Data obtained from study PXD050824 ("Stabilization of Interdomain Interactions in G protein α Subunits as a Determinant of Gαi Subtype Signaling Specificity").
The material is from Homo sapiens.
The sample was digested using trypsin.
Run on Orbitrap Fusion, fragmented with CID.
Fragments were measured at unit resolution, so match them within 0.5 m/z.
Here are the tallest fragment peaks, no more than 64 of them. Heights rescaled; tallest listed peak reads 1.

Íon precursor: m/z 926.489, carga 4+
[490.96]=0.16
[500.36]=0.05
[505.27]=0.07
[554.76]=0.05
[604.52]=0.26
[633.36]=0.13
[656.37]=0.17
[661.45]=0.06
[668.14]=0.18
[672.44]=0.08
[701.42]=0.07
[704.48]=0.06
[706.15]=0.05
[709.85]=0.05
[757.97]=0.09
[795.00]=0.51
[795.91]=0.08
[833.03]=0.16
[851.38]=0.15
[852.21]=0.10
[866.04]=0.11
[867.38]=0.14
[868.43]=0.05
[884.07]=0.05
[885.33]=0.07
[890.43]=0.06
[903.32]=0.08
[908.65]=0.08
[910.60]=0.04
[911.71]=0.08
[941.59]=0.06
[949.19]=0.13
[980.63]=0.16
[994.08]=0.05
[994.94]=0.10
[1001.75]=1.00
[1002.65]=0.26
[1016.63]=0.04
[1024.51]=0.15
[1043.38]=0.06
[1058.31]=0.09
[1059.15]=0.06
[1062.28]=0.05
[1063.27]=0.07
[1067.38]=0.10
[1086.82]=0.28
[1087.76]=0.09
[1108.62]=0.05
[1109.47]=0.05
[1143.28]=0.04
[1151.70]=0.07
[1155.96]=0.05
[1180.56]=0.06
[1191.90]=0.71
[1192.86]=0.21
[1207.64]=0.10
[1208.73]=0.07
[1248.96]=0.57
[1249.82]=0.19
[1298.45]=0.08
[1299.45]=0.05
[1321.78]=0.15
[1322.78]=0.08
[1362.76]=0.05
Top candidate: [TMT6plex]-APEEPNIQVNPLGIPVN[Deamidated]SK[TMT6plex]EPEEVATC[Carbamidomethyl]VGR 0.40
Observed mass: 3701.927 Da
Ions assigned:
ion	m/z
b7^2 or y4	490.96
b9^2	604.52
b4	656.37
y16^3	668.14
y20^3 or b13^2	795.00
y21^3	833.03
y22^3	866.04
b6	867.38
b6 iso1	868.43
b7	980.63
y16^2	1001.75
y17^2	1058.31
y18^2	1086.82
b8	1108.62
y19^2	1143.28
y20^2	1191.90
b9	1207.64
b9 iso1	1208.73
y21^2	1248.96
y22^2	1298.45
b10	1321.78
b10 iso1	1322.78